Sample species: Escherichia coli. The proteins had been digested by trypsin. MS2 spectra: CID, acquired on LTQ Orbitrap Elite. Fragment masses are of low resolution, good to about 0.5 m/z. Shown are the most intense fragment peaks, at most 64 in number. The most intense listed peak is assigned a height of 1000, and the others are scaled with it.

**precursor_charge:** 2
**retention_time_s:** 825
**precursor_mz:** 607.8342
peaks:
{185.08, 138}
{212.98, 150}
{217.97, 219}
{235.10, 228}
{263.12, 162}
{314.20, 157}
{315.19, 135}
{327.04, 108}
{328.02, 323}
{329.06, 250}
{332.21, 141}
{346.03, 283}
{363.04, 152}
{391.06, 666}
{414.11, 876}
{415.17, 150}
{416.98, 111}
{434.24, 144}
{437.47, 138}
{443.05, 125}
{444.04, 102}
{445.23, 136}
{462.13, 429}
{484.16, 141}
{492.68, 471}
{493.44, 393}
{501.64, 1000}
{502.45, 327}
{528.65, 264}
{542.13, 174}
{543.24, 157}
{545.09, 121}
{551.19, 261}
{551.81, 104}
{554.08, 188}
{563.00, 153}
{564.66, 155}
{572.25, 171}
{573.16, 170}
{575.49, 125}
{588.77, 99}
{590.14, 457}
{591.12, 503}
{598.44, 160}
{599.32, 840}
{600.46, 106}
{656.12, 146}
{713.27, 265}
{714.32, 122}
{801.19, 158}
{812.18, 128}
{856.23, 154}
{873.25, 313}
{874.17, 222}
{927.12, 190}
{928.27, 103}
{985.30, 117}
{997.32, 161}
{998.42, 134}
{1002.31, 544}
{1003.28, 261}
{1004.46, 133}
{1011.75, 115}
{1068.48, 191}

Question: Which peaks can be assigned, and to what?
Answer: [(217.97, "y(2)"), (414.11, "y(4)"), (542.13, "y(5)"), (599.32, "y(6)"), (713.27, "y(7)"), (873.25, "y(8)"), (1002.31, "y(9)"), (501.64, "y(9)(2+)"), (551.19, "y(10)(2+)"), (212.98, "b(2)"), (801.19, "b(7)"), (997.32, "b(9)"), (1068.48, "b(10)"), (985.30, "y(9)-NH3"), (484.16, "b(4)-H2O"), (656.12, "b(6)-NH3"), (185.08, "a(2)"), (314.20, "a(3)"), (415.17, "y(4) isotope"), (600.46, "y(6) isotope"), (714.32, "y(7) isotope"), (874.17, "y(8) isotope"), (1003.28, "y(9) isotope")]

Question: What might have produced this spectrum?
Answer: LVEC[+57.0215]NGKPVAK (prob. 0.99)

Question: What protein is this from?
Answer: Nicotinate phosphoribosyltransferase (pncB, Q8XDE8), residues 358 to 368.

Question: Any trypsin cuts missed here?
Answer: Zero.

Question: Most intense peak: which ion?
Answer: The ion at m/z 501.64 is y(9)(2+), corresponding to the last 9 residues (ECNGKPVAK), charge 2+.